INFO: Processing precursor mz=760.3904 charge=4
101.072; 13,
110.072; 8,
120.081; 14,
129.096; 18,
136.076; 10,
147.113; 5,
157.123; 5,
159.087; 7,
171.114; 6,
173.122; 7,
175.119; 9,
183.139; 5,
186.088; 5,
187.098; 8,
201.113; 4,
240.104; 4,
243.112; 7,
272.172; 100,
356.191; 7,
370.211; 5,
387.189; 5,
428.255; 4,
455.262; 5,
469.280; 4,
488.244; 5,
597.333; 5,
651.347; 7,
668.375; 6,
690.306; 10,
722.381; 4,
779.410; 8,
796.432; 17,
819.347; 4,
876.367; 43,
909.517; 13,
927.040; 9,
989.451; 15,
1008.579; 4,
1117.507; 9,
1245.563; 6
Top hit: QNLLQAAGLVGQTSGELLQQIGESDTDPR, probability 99%
Calculated mass: 3037.5316 Da
Share of listed intensity explained: 74%
Annotation: a1 101.07, internal-GL 171.11, y1 175.12, internal-GQ 186.09, b2 243.11, y2 272.17, b3 356.19, internal-LQQ 370.21, internal-SGEL 387.19, b4 469.28, y4 488.24, b5 597.33, b6-NH3 651.35, b6 668.38, y6 690.31, b7-NH3 722.38, b8-NH3 779.41, b8 796.43, y7 819.35, y8 876.37, b9 909.52, y9 989.45, b10 1008.58, y10 1117.51, y11 1245.56

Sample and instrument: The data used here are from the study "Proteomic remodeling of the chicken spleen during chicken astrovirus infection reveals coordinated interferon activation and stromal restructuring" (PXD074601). Origin (species): Gallus gallus. Sample conditions: strain: specific-pathogen-free White Leghorn; material: spleen; time: 4 days post-infection. Digestion of the proteins employed trypsin. These spectra were measured on Q Exactive.